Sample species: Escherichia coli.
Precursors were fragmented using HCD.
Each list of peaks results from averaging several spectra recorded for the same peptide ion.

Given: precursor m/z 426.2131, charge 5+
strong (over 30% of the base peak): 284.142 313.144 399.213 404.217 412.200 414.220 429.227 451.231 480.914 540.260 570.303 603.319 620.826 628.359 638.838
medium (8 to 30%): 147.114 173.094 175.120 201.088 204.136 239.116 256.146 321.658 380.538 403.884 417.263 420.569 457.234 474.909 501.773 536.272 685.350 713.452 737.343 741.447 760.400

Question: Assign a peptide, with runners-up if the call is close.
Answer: PWQQFAETHNKGDRVEGK
Confidence: 0.99
Other possibilities: none found

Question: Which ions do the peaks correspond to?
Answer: y_1 147.114; internal AE-28 173.094; internal AE 201.088; y_2 204.136; internal TH 239.116; a_2 256.146; b_2 284.142; y_10^3 380.538; b_3 412.200; y_11^3 414.220; y_12^3 457.234; y_13^3 480.914; y_9^2 501.773; b_4 540.260; y_10^2 570.303; y_11^2 620.826; y_12^2 685.350; y_7 760.400

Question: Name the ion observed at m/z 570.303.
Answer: You are looking at y_10^2 at m/z 570.303, which corresponds to the last 10 residues (HNKGDRVEGK), charge 2+.

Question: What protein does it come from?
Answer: Small ribosomal subunit protein bS1 (rpsA, P0AG67), residues 353 to 370.

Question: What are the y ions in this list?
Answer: y1, y2, y7, y9, y10, y11, y12 and y13.